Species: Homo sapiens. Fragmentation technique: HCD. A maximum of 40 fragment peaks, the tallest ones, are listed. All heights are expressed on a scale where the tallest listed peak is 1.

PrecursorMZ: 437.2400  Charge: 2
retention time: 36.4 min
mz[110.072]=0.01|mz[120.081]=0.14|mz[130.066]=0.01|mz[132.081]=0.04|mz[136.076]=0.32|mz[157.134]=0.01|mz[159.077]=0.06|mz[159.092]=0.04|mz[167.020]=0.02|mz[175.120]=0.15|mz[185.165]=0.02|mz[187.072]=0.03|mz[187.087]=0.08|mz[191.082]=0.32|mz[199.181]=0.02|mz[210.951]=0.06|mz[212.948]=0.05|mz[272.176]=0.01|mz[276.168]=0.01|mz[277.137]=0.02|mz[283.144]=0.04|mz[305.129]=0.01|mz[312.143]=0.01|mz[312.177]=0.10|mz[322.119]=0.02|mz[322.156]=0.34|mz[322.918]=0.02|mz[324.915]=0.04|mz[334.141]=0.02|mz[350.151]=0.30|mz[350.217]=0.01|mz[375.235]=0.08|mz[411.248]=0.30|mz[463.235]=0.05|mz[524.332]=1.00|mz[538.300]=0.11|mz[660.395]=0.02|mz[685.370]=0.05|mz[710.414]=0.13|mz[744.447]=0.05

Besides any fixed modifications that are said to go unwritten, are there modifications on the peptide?
None to report.

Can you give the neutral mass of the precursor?
That works out to 872.465 Da: (m/z − 1.00728) × 2.

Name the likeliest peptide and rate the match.
1. YWLVHR (high, 98%)

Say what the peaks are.
110.072  immonium H
136.076  immonium Y
159.092  immonium W
175.120  y1
312.177  y2
322.156  a2
350.151  b2
350.217  int LVH
411.248  y3
463.235  b3
524.332  y4
710.414  y5

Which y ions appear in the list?
y1, y2, y3, y4 and y5.

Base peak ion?
m/z 524.332 is y4: the last 4 residues (LVHR), charge 1+.

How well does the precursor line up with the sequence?
Calculation gives m/z 437.2401, hence an error of -0.3 ppm.

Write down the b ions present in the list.
b2 and b3.